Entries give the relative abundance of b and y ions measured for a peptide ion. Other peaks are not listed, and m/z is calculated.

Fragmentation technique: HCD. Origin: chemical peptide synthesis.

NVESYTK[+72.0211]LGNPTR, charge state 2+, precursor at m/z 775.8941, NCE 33
	1337.670; 100 (y11)
	1208.627; 96 (y10)
	958.532; 85 (y8)
	544.284; 82 (y5)
	214.119; 68 (b2)
	657.368; 61 (y6)
	857.484; 48 (y7)
	1121.595; 46 (y9)
	373.219; 43 (y3)
	343.161; 24 (b3)
	487.262; 18 (y4)
	175.119; 17 (y1)
	430.193; 7 (b4)
	329.188; 5 (y6^2+)
	276.167; 3 (y2)
	429.246; 2 (y7^2+)
	479.769; 2 (y8^2+)

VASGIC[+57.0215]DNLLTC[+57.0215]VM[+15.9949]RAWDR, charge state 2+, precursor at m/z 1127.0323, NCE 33
	175.119; 100 (y1)
	290.146; 18 (y2)
	258.145; 18 (b3)
	171.113; 18 (b2)
	428.250; 16 (b5)

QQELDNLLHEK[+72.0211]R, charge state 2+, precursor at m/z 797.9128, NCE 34
	641.337; 100 (y4)
	1096.575; 84 (y8)
	754.421; 84 (y5)
	375.235; 75 (y2)
	981.548; 75 (y7)
	1338.701; 64 (y10)
	175.119; 56 (y1)
	1209.659; 55 (y9)
	504.278; 52 (y3)
	867.505; 39 (y6)
	257.124; 17 (b2)
	386.167; 12 (b3)
	548.791; 10 (y8^2+)
	491.277; 9 (y7^2+)
	605.333; 5 (y9^2+)

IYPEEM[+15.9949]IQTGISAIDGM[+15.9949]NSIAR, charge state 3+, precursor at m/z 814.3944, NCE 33
	879.399; 100 (y8)
	175.119; 82 (y1)
	764.372; 44 (y7)
	992.483; 42 (y9)
	1150.552; 41 (y11)
	560.315; 21 (y5)
	277.155; 20 (b2)
	1063.520; 14 (y10)
	707.350; 13 (y6)
	246.156; 10 (y2)

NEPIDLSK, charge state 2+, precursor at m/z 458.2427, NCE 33
	336.700; 100 (y6^2+)
	347.229; 96 (y3)
	672.393; 91 (y6)
	462.256; 77 (y4)
	575.340; 56 (y5)
	244.093; 15 (b2)
	147.113; 13 (y1)
	454.230; 1 (b4)
	341.146; 1 (b3)
	288.174; 1 (y5^2+)

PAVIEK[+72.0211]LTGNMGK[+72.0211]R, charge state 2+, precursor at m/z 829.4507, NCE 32
	268.166; 100 (b3)
	169.097; 46 (b2)
	175.119; 38 (y1)
	835.409; 36 (y7)
	1277.652; 33 (y10)
	1148.609; 28 (y9)
	710.408; 28 (b6)
	948.493; 27 (y8)
	734.361; 24 (y6)
	432.257; 15 (y3)
	381.250; 14 (b4)
	510.292; 11 (b5)
	1390.736; 11 (y11)
	563.297; 7 (y4)
	823.492; 6 (b7)
	677.340; 5 (y5)
	574.808; 3 (y9^2+)
	375.235; 3 (y2)
	924.540; 3 (b8)
	1226.645; 3 (b11)
	548.306; 2 (b10^2+)
	418.208; 1 (y7^2+)
	1560.841; 1 (y13)